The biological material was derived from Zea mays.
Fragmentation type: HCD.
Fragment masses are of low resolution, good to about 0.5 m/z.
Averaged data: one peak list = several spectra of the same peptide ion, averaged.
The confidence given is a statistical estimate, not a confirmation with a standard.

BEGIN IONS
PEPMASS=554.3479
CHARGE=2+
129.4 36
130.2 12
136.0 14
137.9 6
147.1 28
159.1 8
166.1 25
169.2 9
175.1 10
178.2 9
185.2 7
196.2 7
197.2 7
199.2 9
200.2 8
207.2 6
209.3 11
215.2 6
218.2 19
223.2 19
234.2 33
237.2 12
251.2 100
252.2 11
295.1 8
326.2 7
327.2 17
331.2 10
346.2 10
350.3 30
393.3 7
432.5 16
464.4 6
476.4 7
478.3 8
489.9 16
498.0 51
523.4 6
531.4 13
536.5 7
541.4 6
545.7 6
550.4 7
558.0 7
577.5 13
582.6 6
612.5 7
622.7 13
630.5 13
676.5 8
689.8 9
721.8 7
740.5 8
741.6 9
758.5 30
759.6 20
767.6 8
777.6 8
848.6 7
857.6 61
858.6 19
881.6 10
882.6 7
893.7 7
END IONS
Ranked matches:
1. LHVQVVTLAK (very strong)
Theoretical neutral mass: 1106.6812 Da
Matched intensity: 52%
Residues the ladder does not order: none
Annotation:
147.1 y1
218.2 y2
331.2 y3
432.5 y4
531.4 y5
630.5 y6
758.5 y7
857.6 y8
498.0 y9(2+)
251.2 b2
350.3 b3
478.3 b4
577.5 b5
676.5 b6
777.6 b7
130.2 y1-NH3
612.5 y6-H2O
740.5 y7-H2O
741.6 y7-NH3
223.2 a2
858.6 y8+i